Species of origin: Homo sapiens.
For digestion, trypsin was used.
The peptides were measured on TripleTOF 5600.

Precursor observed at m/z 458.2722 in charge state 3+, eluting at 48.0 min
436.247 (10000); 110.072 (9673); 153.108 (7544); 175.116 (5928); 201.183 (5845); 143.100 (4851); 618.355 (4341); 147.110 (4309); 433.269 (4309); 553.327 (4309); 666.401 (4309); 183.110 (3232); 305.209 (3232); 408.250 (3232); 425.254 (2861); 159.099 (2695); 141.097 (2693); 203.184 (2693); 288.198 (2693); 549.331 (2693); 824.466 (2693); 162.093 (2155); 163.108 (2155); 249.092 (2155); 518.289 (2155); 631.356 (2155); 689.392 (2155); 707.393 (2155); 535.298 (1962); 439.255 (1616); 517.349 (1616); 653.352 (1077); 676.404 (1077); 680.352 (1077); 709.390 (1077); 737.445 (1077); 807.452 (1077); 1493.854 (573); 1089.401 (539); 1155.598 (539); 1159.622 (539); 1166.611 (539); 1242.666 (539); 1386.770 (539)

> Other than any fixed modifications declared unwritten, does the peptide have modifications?
Yes, specifically an iTRAQ 8-plex tag on the N-terminus.

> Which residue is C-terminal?
R, arginine.

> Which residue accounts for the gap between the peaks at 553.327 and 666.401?
The step is 113.074; leucine or isoleucine (L/I) has residue mass 113.084 and matches it.

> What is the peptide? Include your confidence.
(+304.21)-MLSALQHLR
Confidence: high, 99%

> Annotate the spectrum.
175.116: y1
288.198: y2
425.254: y3
553.327: y4
666.401: y5
737.445: y6
824.466: y7
436.247: b1
549.331: b2
707.393: b4
807.452: y7-NH3
618.355: b3-H2O
689.392: b4-H2O
408.250: a1
110.072: imm. H
305.209: whole tag

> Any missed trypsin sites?
Missed sites: 0.

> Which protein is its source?
F-box/LRR-repeat protein 18 (FBXL18, Q96ME1), residues 139 to 147.

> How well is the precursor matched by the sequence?
The calculated value is m/z 458.2727, and the resulting error is -1.1 ppm.

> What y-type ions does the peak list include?
y1, y2, y3, y4, y5, y6 and y7.